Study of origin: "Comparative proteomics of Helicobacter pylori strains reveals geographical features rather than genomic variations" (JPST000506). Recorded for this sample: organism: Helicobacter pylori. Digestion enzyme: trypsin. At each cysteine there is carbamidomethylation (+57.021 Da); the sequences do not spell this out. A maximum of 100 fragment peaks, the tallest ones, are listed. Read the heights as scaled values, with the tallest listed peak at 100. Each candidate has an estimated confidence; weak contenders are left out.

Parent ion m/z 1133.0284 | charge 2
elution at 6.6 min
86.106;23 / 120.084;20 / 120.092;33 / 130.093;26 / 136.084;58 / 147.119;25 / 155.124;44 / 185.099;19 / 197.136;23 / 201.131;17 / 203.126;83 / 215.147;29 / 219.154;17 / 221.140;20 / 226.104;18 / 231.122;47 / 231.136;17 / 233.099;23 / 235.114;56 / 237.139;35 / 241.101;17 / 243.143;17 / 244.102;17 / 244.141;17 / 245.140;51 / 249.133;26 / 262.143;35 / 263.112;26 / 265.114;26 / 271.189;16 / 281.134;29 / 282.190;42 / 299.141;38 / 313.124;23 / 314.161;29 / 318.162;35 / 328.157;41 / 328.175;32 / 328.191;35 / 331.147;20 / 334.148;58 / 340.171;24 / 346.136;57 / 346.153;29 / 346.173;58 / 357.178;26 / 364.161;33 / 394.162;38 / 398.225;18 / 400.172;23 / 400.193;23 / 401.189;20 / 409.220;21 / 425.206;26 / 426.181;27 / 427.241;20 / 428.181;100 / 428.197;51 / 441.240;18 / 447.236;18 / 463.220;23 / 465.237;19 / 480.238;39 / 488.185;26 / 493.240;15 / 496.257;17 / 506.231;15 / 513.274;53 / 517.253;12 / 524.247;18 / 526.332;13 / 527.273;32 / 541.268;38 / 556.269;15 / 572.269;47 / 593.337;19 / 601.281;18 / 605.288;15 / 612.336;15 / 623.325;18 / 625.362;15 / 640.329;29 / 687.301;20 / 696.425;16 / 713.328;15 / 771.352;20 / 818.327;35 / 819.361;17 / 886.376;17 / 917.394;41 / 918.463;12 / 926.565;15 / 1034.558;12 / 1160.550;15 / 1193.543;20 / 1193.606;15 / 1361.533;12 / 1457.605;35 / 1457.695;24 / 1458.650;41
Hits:
  VMLTYSLPSNEIVMDFYDK [fairly confident, 90%]
Molecular formula: C103H157N21O32S2 | Calculated monoisotopic mass: 2264.0745 Da | Bond coverage: 6 of 18 | From protein: Elongation factor 4 (lepA, O25122) | Residues: 446-464 | Taxon: Helicobacter pylori | Order not fixed by the main ion series: V1-I12, D18-K19
Peak labels: 262.143 y2, 425.206 y3, 427.241 b4-H2O, 572.269 y4, 687.301 y5, 818.327 y6, 917.394 y7